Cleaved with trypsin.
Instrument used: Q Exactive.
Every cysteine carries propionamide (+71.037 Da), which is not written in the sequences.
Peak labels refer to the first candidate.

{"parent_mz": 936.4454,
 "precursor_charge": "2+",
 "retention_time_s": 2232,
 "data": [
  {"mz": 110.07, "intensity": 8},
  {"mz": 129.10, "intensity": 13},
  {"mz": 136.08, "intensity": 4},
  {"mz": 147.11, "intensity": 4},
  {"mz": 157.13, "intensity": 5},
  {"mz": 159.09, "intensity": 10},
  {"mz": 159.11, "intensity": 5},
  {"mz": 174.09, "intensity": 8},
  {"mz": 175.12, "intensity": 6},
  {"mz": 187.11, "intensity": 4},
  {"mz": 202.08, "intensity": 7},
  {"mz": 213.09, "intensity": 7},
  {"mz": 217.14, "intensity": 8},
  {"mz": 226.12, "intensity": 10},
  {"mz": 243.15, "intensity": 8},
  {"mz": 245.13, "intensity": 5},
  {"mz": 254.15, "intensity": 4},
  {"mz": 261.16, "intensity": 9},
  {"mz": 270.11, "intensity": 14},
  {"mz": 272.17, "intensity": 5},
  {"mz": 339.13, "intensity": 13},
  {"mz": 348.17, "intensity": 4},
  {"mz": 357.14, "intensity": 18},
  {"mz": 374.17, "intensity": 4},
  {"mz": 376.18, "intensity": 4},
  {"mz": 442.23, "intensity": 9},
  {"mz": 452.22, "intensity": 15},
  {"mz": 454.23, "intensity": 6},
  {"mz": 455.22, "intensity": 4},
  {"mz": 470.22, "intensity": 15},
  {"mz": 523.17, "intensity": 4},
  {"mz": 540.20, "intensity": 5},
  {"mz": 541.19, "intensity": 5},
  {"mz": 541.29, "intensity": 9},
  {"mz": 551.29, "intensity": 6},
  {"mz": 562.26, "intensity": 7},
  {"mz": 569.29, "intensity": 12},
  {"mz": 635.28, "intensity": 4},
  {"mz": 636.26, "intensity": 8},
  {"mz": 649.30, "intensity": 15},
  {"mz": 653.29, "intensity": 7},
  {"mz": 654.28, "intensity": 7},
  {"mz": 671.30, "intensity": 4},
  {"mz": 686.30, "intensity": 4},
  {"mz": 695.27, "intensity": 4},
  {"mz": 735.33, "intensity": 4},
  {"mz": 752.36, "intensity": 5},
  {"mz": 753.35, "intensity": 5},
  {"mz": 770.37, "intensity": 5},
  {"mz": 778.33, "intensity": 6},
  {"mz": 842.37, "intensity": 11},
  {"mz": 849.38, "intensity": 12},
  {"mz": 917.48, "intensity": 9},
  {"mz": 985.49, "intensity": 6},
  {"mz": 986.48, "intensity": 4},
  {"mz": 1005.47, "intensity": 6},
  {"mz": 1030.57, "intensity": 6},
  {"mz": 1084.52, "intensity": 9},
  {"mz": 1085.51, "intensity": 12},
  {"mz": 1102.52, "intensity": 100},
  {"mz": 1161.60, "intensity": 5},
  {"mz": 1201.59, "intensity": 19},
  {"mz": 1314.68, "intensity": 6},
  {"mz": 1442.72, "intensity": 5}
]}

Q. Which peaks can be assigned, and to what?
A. 129.10 y1-H2O; 147.11 y1; 159.09 imm. W; 174.09 a2; 202.08 b2; 213.09 int. PD; 243.15 y2-H2O; 254.15 int. VPG; 261.16 y2; 270.11 int. PDG; 357.14 int. SPDG; 376.18 y3; 454.23 int. PGVAE; 470.22 int. PDGSI; 541.19 b6-NH3; 562.26 y4; 569.29 int. PDGSIV; 649.30 y5; 653.29 b7-H2O; 654.28 b7-NH3; 671.30 b7; 752.36 b8-H2O; 753.35 b8-NH3; 770.37 b8; 849.38 y7; 1005.47 y9; 1102.52 y10; 1201.59 y11; 1314.68 y12

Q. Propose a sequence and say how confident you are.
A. NSPDGSIVPGVAESWDNK
Confidence: 99%

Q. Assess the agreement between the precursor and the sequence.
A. The calculated m/z comes out at 936.4421, for an error of +3.5 ppm.

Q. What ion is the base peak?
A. The signal at m/z 1102.52 corresponds to y10, namely the last 10 residues (PGVAESWDNK), charge 1+.